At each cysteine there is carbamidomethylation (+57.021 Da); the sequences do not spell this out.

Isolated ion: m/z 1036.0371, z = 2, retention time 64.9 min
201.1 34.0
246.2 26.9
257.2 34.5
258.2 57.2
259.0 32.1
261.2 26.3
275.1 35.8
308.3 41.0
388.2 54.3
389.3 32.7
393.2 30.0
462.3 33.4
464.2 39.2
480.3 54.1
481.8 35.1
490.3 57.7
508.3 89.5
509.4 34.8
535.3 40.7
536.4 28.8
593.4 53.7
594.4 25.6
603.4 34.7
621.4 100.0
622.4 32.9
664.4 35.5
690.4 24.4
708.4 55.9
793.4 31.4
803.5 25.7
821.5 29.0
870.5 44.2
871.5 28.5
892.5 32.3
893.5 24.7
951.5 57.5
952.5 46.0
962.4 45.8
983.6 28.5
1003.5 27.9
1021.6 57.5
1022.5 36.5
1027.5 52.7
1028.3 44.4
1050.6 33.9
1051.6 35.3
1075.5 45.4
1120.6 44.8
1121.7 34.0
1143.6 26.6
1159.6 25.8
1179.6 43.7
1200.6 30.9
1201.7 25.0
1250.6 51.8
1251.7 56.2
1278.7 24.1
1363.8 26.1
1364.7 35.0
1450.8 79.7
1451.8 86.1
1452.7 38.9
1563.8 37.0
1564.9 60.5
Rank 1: EALGHLSLAEVGTEEFLQK (99%)
Mods: none; Precursor error: -1.8 ppm; Share of listed intensity explained: 59%; Backbone bonds with an ion: 13 of 18; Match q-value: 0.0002
Fragment ions:
201.1  b2+
257.2  y2-H2O+
275.1  y2+
388.2  y3+
480.3  a5+
490.3  b5-H2O+
508.3  b5+
509.4  b5+ M+1
535.3  y4+
593.4  a6+
603.4  b6-H2O+
621.4  b6+
622.4  b6+ M+1
664.4  y5+
690.4  b7-H2O+
708.4  b7+
793.4  y6+
803.5  b8-H2O+
821.5  b8+
892.5  b9+
951.5  y8+
1003.5  b10-H2O+
1021.6  b10+
1022.5  b10+ M+1
1050.6  y9+
1120.6  b11+
1121.7  b11+ M+1
1159.6  b12-H2O+
1179.6  y10+
1250.6  y11+
1278.7  b13+
1363.8  y12+
1450.8  y13+
1451.8  y13+ M+1
1563.8  y14+

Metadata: The sample was obtained from Homo sapiens. Peptides were generated by digestion with trypsin. MS/MS on Orbitrap Fusion Lumos, fragmentation by HCD. Fragments were measured at unit resolution, so match them within 0.5 m/z.